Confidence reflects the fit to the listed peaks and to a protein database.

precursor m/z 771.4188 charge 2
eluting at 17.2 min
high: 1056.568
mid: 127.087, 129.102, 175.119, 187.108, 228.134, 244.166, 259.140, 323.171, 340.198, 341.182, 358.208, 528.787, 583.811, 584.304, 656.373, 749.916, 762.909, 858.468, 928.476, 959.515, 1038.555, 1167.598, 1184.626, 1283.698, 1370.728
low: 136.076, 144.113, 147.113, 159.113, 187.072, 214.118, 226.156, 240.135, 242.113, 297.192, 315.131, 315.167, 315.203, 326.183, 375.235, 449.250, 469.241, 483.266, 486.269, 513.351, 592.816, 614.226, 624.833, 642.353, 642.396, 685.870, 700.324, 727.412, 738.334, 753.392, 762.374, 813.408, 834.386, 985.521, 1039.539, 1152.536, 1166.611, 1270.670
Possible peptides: {"(carb)-KSVQPTSEERIPK": "99%"}
PTMs: carbamylation on the N-terminus
Formula: C65H112N20O23
Theoretical neutral mass: 1540.8209 Da
Protein: Septin-9 (SEPTIN9, Q9UHD8)
Measured neutral mass: 1540.823 Da
Residues whose order the peaks leave open: S7-E8, R10-I11
Labelled peaks:
mz,ion
1056.568,y9
1184.626,y10
244.166,y2
129.102,y1-H2O
358.208,b3
528.787,y9^2+
259.140,b2
1283.698,y11
1370.728,y12
228.134,internal VQ
584.304,y10-NH3^2+
959.515,y8
858.468,y7
340.198,b3-H2O
341.182,b3-NH3
1038.555,y9-H2O
762.909,parent-NH3^2+
187.108,internal SV
583.811,y10-H2O^2+
242.113,b2-NH3
144.113,a1
147.113,y1
486.269,b4
642.396,y5
469.241,b4-NH3
1166.611,y10-H2O
685.870,y12^2+
1039.539,y9-NH3
315.167,internal SVQ
700.324,internal PTSEER
753.392,b7-H2O
513.351,y4
592.816,y10^2+
226.156,y2-H2O
642.353,y11^2+
159.113,internal SV-CO

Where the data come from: The sample is from Homo sapiens. Conditions of this sample: clinical group: histologically normal; time: adult; material: natural killer cells; extract: basic reversed-phase peptide fractionation; method: basic reversed-phase fractionation, LTQ Orbitrap Elite; fraction: 02. Peptides were produced with trypsin as the protease. These are HCD spectra.